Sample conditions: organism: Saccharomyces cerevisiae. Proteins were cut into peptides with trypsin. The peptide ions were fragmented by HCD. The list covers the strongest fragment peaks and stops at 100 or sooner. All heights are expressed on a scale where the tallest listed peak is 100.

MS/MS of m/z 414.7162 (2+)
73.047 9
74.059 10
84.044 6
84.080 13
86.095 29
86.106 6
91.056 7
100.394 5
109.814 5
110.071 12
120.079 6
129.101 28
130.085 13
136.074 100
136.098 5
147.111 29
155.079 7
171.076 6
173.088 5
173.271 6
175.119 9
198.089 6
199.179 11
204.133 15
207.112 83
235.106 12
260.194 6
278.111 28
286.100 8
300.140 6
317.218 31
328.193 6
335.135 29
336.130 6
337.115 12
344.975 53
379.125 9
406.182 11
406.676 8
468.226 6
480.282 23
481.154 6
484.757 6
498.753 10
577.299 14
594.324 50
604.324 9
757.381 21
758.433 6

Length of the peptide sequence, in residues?
A total of 7 residues.

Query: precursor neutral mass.
Neutral mass = 2 × (m/z − 1.00728) = 827.418 Da.

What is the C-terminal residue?
The residue is lysine (K).

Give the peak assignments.
147.111 y1, 260.194 y2, 317.218 y3, 480.282 y4, 594.324 y5, 757.381 y6, 235.106 b2, 129.101 y1-H2O, 130.085 y1-NH3, 577.299 y5-NH3, 207.112 a2, 278.111 internal YN, 335.135 internal NYG, 84.080 imm. K-NH3, 86.095 imm. L/I, 136.074 imm. Y

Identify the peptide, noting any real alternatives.
AYNYGIK (99%)

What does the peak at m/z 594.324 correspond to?
The ion observed at m/z 594.324 is y5. It represents the last 5 residues (NYGIK), charge 1+.

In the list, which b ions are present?
b2.

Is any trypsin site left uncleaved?
It has none.